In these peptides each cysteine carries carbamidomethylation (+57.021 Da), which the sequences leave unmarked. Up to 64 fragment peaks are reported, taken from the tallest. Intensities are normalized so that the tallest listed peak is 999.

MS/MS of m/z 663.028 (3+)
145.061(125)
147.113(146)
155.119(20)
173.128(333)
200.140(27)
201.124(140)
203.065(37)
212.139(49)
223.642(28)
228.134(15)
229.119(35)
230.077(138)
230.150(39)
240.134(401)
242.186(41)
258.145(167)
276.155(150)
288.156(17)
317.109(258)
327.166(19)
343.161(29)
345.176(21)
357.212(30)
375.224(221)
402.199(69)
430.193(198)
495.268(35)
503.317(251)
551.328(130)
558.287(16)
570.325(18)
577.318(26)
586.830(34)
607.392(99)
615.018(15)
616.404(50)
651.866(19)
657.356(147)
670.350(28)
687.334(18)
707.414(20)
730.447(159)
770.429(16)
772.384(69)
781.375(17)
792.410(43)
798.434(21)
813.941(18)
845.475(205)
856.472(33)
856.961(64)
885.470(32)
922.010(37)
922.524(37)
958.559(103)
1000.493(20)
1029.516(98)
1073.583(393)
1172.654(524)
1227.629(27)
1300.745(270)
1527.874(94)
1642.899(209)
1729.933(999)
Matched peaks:
y1	147.113
y2	276.155
y3	375.224
y4	503.317
y5	616.404
y6	730.447
y7	845.475
y8	958.559
y9	1073.583
y10	1172.654
y10^2+	586.830
y11	1300.745
y12^2+	707.414
y13	1527.874
y14	1642.899
y15	1729.933
y15^3+	577.318
y16^2+	922.010
b2	145.061
b3	258.145
b4	345.176
b7	687.334
b10	1029.516
b16^2+	856.472
y3-18	357.212
y15-17^2+	856.961
b3-18	240.134
b4-18	327.166
a3	230.150
prec-17^3+	657.356
internal SI-28	173.128
internal NL-28	200.140
internal SI	201.124
internal SD	203.065
internal NL	228.134
internal DI	229.119
internal DN	230.077
internal LK	242.186
internal SIS	288.156
internal SDN	317.109
internal DNL	343.161
internal ISDN	430.193
Top hit: GSISDNLKVDIDNIKVEK (prob. 99%)
Formula: C85H147N23O31 | Calculated mass: 1986.0633 Da | Organism: Nitrososphaera viennensis | Measured neutral mass: 1986.062 Da | Residues the ladder does not order: G1-S2

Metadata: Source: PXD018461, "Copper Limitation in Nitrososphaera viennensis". This one is from Nitrososphaera viennensis EN76. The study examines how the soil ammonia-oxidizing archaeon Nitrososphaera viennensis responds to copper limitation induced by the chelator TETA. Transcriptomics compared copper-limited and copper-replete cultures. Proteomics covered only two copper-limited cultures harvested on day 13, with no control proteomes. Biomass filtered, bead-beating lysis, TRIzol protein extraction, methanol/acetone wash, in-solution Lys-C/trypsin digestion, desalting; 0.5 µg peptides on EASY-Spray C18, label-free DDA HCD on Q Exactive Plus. Peptides were produced with trypsin as the protease. Spectra from Q Exactive Plus. Charge deconvolution was applied to those fragments whose charge was readable.